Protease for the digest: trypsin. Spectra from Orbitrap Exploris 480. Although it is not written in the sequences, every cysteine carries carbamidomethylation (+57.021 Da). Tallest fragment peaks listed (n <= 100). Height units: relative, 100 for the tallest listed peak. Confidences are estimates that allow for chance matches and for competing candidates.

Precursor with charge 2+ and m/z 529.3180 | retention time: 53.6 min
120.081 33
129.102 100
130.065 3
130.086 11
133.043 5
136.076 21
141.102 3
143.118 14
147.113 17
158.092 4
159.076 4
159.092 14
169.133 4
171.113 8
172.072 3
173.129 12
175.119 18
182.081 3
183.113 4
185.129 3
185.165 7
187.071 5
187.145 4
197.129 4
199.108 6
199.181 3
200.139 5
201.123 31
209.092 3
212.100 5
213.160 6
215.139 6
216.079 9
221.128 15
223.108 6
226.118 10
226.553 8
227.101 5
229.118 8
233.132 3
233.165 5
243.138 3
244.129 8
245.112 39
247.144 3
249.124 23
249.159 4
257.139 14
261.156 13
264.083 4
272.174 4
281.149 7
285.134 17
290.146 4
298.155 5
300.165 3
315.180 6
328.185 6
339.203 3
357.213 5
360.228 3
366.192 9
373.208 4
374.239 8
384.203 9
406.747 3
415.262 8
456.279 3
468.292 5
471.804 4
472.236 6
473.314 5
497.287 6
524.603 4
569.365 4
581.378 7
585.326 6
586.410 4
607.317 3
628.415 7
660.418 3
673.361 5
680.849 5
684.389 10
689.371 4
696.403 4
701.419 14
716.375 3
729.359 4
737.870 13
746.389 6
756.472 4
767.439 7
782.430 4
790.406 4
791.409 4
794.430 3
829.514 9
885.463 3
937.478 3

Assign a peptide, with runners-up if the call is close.
1. DLKDIVLNK, probability 0.99

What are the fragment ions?
147.113 = y1, 261.156 = y2, 374.239 = y3, 473.314 = y4, 701.419 = y6, 829.514 = y7, 415.262 = y7 2+, 471.804 = y8 2+, 229.118 = b2, 357.213 = b3, 472.236 = b4, 585.326 = b5, 684.389 = b6, 129.102 = y1-H2O, 130.086 = y1-NH3, 244.129 = y2-NH3, 456.279 = y4-NH3, 569.365 = y5-NH3, 406.747 = y7-NH3 2+, 339.203 = b3-H2O, 201.123 = a2, 328.185 = int DIV
Probably co-isolated: CMADLPVPR [z=2] - 175.119 = y1, 272.174 = y2, 468.292 = y4, 581.378 = y5, 696.403 = y6, 767.439 = y7